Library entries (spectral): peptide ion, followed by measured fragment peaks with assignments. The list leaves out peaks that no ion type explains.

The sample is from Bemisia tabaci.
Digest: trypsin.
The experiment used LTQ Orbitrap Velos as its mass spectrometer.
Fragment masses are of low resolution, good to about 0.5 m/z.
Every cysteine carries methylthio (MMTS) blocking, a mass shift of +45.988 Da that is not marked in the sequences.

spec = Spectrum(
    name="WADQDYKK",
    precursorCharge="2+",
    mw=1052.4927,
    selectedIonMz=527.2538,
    mz_values=[230.2, 501.1, 517.9, 599.2, 616.2, 681.3, 796.3, 797.4, 867.4, 868.4, 879.3, 907.3],
    intensity_values=[12, 9, 62, 9, 18, 36, 100, 29, 37, 13, 10, 13],
    label=["a2", "b4", "precursor-H2O++", "b5-NH3", "b5", "y5", "y6", "y6 isotope", "y7", "y7 isotope", "a7", "b7"]
)
Assignment confidence: high, 99%

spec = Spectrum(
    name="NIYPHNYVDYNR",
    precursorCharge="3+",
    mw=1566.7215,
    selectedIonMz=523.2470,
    mz_values=[200.1, 228.1, 485.4, 501.4, 540.9, 567.1, 589.4, 670.9],
    intensity_values=[7, 4, 2, 2, 12, 4, 18, 100],
    label=["a2", "b2", "y11+++", "b8++", "y8++", "y4", "y9++", "y10++"]
)
Assignment confidence: high, 99%

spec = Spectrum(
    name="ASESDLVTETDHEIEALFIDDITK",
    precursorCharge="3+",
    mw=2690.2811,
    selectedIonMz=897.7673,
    mz_values=[591.3, 702.3, 704.4, 705.4, 755.3, 820.0, 829.0, 851.4, 852.4, 855.5, 864.6, 912.0, 920.7, 945.0, 964.4, 985.5, 994.6, 995.5, 1035.5, 1045.1, 1051.1, 1108.6, 1159.3, 1164.6, 1166.5, 1202.6, 1222.6, 1267.3, 1273.6],
    intensity_values=[25, 8, 47, 18, 8, 17, 29, 100, 33, 24, 76, 25, 24, 17, 22, 16, 45, 65, 15, 33, 29, 19, 17, 20, 11, 21, 19, 11, 24],
    label=["y5", "b7", "y6", "y6 isotope", "b14-H2O++", "b15-H2O++", "b15++", "y7", "y7 isotope", "b16-H2O++", "b16++", "b17-H2O++", "b17++", "y16++", "y8", "b18-H2O++", "b18++", "y17++", "y9", "y18++", "b19++", "b20++", "y20++", "y10", "b21++", "y21++", "b22++", "y22++", "b23++"]
)
Assignment confidence: high, 99%

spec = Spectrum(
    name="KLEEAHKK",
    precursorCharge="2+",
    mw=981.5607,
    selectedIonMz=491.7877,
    mz_values=[612.3, 708.3, 741.3, 836.4, 854.4],
    intensity_values=[39, 67, 83, 78, 100],
    label=["y5", "b6", "y6", "b7", "y7"]
)
Assignment confidence: high, 99%

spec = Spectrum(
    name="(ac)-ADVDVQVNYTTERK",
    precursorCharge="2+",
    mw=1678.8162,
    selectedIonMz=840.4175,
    mz_values=[328.3, 443.3, 444.3, 533.3, 542.2, 543.2, 619.4, 634.3, 676.7, 726.5, 769.3, 797.4, 831.6, 894.4, 911.3, 912.4, 992.4, 1010.4, 1011.4, 1046.3, 1121.4, 1138.4, 1139.4, 1237.5, 1352.5, 1353.5],
    intensity_values=[22, 50, 11, 16, 35, 12, 80, 31, 10, 100, 18, 29, 50, 12, 82, 42, 11, 64, 35, 19, 16, 71, 41, 16, 24, 16],
    label=["b3", "b4", "b4 isotope", "y4", "b5", "b5 isotope", "y10++", "y5", "y11++", "y12++", "b7", "y6", "precursor-H2O++", "y7-NH3", "y7", "y7 isotope", "y8-H2O", "y8", "y8 isotope", "b9", "y9-NH3", "y9", "y9 isotope", "y10", "y11", "y11 isotope"]
)
Assignment confidence: high, 99%